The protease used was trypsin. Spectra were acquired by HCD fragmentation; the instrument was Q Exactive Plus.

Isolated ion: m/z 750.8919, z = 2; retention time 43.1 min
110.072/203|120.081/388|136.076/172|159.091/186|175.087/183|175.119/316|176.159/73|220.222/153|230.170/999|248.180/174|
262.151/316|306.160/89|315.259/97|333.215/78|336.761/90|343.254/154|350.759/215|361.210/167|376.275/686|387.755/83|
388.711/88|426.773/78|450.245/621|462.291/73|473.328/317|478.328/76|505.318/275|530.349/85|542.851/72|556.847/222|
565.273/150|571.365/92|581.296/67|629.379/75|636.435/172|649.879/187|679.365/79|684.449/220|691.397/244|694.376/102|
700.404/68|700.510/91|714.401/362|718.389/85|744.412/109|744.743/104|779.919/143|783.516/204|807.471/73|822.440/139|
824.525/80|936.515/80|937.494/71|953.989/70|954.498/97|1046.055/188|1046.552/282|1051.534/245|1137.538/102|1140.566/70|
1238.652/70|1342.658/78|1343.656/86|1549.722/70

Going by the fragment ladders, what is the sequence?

A neutral mass of 1499.769 Da follows from the precursor at m/z 750.8919 with charge 2+.

y series, C-terminal end first, starting from the mass of water plus a proton (19.018):
y1 175.119: +156.101 = R
y3 450.245: +275.126 = a gap that may be F + Q (this step gives no order)
y4 565.273: +115.028 = D
y(n) 1140.566: +575.293 = a stretch of undetermined residues
Delta mass, final y ion to intact peptide (MH+): 360.21 = M with the terminal +229.16

b fragments, read from the N-terminus, starting with one proton (1.007):
b1 361.210: +360.203 = M with the terminal +229.16
b3 581.296: +220.086 = a gap that may be G + Y (this step gives no order)
b4 694.376: +113.080 = L/I
b5 807.471: +113.095 = L/I
b6 936.515: +129.044 = E
b7 1051.534: +115.019 = D
Difference between MH+ less water and the last b ion: 431.23 = a stretch of undetermined residues

Together the steps give [TMT6plex]-M[220.086 Da]LLED[275.126 Da]R, with each open stretch written as its mass. Mass does not tell L from I, so L stands for either.

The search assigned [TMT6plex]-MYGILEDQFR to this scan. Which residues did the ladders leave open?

220.086 Da is YG, whose residues add up to 220.085.
275.126 Da is QF, whose residues add up to 275.127.
The peptide's calculated mass is 1499.765 Da.

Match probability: 99%
Ions assigned: imm. F (120.081); imm. Y (136.076); y1 (175.119); cleaved tag (230.170); a1 (333.215); b1 (361.210); y3 (450.245); y4 (565.273); b3 (581.296); b4 (694.376); b5 (807.471); b6 (936.515); b7 (1051.534); y9 (1140.566)